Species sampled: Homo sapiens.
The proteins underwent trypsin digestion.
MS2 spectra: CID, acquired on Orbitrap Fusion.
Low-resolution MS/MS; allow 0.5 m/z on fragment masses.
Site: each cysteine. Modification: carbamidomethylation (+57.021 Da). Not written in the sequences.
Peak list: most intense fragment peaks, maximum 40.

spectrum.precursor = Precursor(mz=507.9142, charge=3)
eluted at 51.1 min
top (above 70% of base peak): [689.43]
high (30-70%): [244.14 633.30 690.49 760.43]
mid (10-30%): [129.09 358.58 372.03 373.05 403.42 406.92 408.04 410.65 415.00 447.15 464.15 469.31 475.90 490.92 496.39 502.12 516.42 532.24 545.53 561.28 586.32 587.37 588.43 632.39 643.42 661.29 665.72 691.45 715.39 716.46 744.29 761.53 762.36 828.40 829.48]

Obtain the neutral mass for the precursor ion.
Evaluating 3 × (m/z − 1.00728) gives 1520.721 Da.

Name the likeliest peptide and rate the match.
SSDLEETAGSTSIPK
Estimated confidence: near certain, 99%

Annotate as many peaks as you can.
* 129.09 = y1-18
* 244.14 = y2
* 502.12 = precursor-18^3
* 532.24 = b5
* 632.39 = y6
* 633.30 = a6
* 661.29 = b6
* 689.43 = y7
* 690.49 = y7 isotope
* 744.29 = b7-18
* 760.43 = y8
* 761.53 = y8 isotope
* 762.36 = b7

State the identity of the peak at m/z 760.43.
Identity of m/z 760.43: y8 - the last 8 residues (AGSTSIPK), charge 1+.

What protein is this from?
Nucleolar protein 56 (NOP56, O00567), residues 519 to 533.